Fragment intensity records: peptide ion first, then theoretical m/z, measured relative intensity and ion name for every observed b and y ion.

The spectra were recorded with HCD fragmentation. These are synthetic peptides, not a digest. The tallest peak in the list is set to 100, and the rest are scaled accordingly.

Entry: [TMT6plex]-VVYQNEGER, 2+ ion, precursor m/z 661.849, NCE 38
175.119; 91 = y(1) | 304.162; 4 = y(2) | 329.239; 100 = b(1) | 361.183; 72 = y(3) | 428.307; 80 = b(2) | 490.226; 8 = y(4) | 591.370; 46 = b(3) | 604.269; 11 = y(5) | 719.429; 36 = b(4) | 732.327; 12 = y(6)
833.472; 23 = b(5) | 895.390; 37 = y(7) | 962.514; 21 = b(6) | 994.459; 69 = y(8) | 1019.536; 8 = b(7) | 1148.578; 16 = b(8)

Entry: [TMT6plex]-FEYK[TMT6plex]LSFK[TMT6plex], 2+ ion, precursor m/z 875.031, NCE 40
376.276; 100 = y(1) | 377.239; 44 = b(1) | 506.281; 84 = b(2) | 513.805; 5 = b(4)(2+) | 523.344; 40 = y(2) | 540.863; 4 = y(5)(2+) | 570.347; 5 = b(5)(2+) | 610.376; 59 = y(3) | 613.863; 5 = b(6)(2+) | 622.394; 8 = y(6)(2+)
669.345; 35 = b(3) | 687.397; 22 = b(7)(2+) | 723.460; 38 = y(4) | 1026.602; 46 = b(4) | 1080.718; 7 = y(5) | 1139.687; 14 = b(5) | 1226.719; 9 = b(6) | 1243.781; 7 = y(6)

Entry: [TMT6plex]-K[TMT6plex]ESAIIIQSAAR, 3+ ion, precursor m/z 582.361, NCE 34
175.119; 34 = y(1) | 246.156; 3 = y(2) | 294.218; 10 = b(1)(2+) | 317.193; 4 = y(3) | 323.188; 2 = y(6)(2+) | 358.739; 35 = b(2)(2+) | 402.255; 21 = b(3)(2+) | 404.225; 14 = y(4) | 437.774; 60 = b(4)(2+) | 494.316; 93 = b(5)(2+)
532.284; 23 = y(5) | 550.858; 100 = b(6)(2+) | 587.428; 1 = b(1) | 607.400; 48 = b(7)(2+) | 645.368; 38 = y(6) | 671.429; 27 = b(8)(2+) | 714.945; 12 = b(9)(2+) | 750.464; 6 = b(10)(2+) | 758.452; 41 = y(7) | 785.982; 13 = b(11)(2+)
871.536; 12 = y(8) | 874.540; 5 = b(4) | 942.573; 7 = y(9) | 987.624; 4 = b(5) | 1029.605; 10 = y(10) | 1100.708; 3 = b(6) | 1158.648; 4 = y(11) | 1213.792; 2 = b(7)

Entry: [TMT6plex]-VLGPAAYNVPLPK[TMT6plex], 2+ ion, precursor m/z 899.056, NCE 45
329.239; 70 = b(1) | 376.276; 21 = y(1) | 442.323; 33 = b(2) | 473.328; 100 = y(2) | 499.344; 34 = b(3) | 586.413; 4 = y(3) | 596.397; 4 = b(4) | 667.434; 28 = b(5) | 683.465; 10 = y(4) | 738.471; 27 = b(6)
901.534; 7 = b(7) | 1015.577; 11 = b(8) | 1114.646; 1 = b(9)

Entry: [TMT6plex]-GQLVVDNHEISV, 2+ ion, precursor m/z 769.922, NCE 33
205.118; 2 = y(2) | 415.250; 2 = b(2) | 528.334; 5 = b(3) | 546.804; 37 = b(8)(2+) | 584.304; 2 = y(5) | 611.325; 100 = b(9)(2+) | 627.403; 12 = b(4) | 667.867; 22 = b(10)(2+) | 698.347; 1 = y(6) | 711.383; 8 = b(11)(2+)
726.471; 7 = b(5) | 841.498; 17 = b(6) | 955.541; 23 = b(7) | 1092.600; 1 = b(8)

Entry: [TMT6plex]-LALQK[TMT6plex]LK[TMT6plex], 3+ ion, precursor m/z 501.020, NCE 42
343.254; 87 = b(1) | 376.276; 100 = y(1) | 414.291; 85 = b(2) | 423.812; 14 = y(3)(2+) | 487.842; 21 = y(4)(2+) | 489.360; 57 = y(2) | 506.850; 30 = b(5)(2+) | 527.375; 44 = b(3) | 544.384; 31 = y(5)(2+) | 563.392; 10 = b(6)(2+)
579.902; 68 = y(6)(2+) | 655.434; 30 = b(4) | 846.618; 8 = y(3) | 974.676; 6 = y(4) | 1087.760; 2 = y(5) | 1158.797; 5 = y(6)

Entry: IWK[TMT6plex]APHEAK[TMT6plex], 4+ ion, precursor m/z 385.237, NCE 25
300.171; 4 = b(2) | 329.218; 4 = b(3)(2+) | 357.211; 19 = y(4)(2+) | 376.276; 10 = y(1) | 405.737; 16 = y(5)(2+) | 413.263; 6 = b(5)(2+) | 413.592; 65 = y(7)(3+) | 441.256; 9 = y(6)(2+) | 447.313; 16 = y(2) | 475.619; 100 = y(8)(3+)
576.355; 20 = y(3) | 713.414; 5 = y(4)